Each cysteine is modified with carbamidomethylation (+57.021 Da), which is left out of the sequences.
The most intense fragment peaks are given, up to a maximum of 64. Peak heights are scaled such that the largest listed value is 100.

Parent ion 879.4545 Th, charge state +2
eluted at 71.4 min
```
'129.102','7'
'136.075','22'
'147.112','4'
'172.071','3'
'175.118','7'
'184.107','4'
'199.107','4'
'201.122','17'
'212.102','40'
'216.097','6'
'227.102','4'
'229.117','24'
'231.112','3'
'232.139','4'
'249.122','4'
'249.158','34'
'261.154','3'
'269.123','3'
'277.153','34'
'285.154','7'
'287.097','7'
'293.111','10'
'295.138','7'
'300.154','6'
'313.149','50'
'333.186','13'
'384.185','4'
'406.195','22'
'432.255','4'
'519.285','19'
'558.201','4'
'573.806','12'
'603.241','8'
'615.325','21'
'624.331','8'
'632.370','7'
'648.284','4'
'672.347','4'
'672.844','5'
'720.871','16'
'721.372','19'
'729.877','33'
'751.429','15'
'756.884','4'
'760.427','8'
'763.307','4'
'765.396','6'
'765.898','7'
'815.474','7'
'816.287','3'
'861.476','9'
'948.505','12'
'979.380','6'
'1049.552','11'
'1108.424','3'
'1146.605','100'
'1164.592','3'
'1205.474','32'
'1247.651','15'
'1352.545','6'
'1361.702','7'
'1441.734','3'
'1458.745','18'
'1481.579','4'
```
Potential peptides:
1. DLAPNTPTSTQISVTGR: confident
Formula: C73H124N22O28
Monoisotopic mass: 1756.8955 Da
Error: -0.6 ppm
Explained intensity: 66%
Bonds covered: 15 of 16
Neutral mass: 1756.894 Da
Fragment annotation:
```
'129.102','7' "n/a"
'136.075','22' "n/a"
'147.112','4' "n/a"
'172.071','3' "n/a"
'175.118','7' "y1"
'184.107','4' "int. PN-CO"
'199.107','4' "int. TP"
'201.122','17' "a2"
'212.102','40' "int. PN"
'216.097','6' "int. NT"
'227.102','4' "n/a"
'229.117','24' "b2"
'231.112','3' "n/a"
'232.139','4' "y2"
'249.122','4' "n/a"
'249.158','34' "n/a"
'261.154','3' "n/a"
'269.123','3' "n/a"
'277.153','34' "n/a"
'285.154','7' "n/a"
'287.097','7' "n/a"
'293.111','10' "n/a"
'295.138','7' "int. PNT-H2O"
'300.154','6' "b3"
'313.149','50' "int. PNT"
'333.186','13' "y3"
'384.185','4' "int. APNT"
'406.195','22' "n/a"
'432.255','4' "y4"
'519.285','19' "y5"
'558.201','4' "n/a"
'573.806','12' "y11++"
'603.241','8' "n/a"
'615.325','21' "y12-H2O++"
'624.331','8' "y12++"
'632.370','7' "y6"
'648.284','4' "n/a"
'672.347','4' "y13-H2O++"
'672.844','5' "y13-NH3++"
'720.871','16' "y14-H2O++"
'721.372','19' "y14-H2O++ isotope"
'729.877','33' "y14++"
'751.429','15' "n/a"
'756.884','4' "y15-NH3++"
'760.427','8' "y7"
'763.307','4' "n/a"
'765.396','6' "y15++"
'765.898','7' "y15++ isotope"
'815.474','7' "n/a"
'816.287','3' "n/a"
'861.476','9' "y8"
'948.505','12' "y9"
'979.380','6' "n/a"
'1049.552','11' "y10"
'1108.424','3' "n/a"
'1146.605','100' "y11"
'1164.592','3' "n/a"
'1205.474','32' "n/a"
'1247.651','15' "y12"
'1352.545','6' "n/a"
'1361.702','7' "y13"
'1441.734','3' "n/a"
'1458.745','18' "y14"
'1481.579','4' "n/a"
```
Further peaks fit a co-eluting peptide: IYEFPETDDEEENK (2+, m/z 879.37): y1 147.11, y2 261.15, b2 277.15, b3 406.20, y5 648.28, y6 763.31, y8 979.38, y9 1108.42, y10 1205.47, y11 1352.55, y12 1481.58

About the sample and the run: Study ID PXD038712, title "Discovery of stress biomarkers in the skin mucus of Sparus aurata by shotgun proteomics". In terms of species, the sample is from Sparus aurata. Sample details: material: skin mucus; treatment: hypoxia. enzyme=trypsin. Acquired on Q Exactive.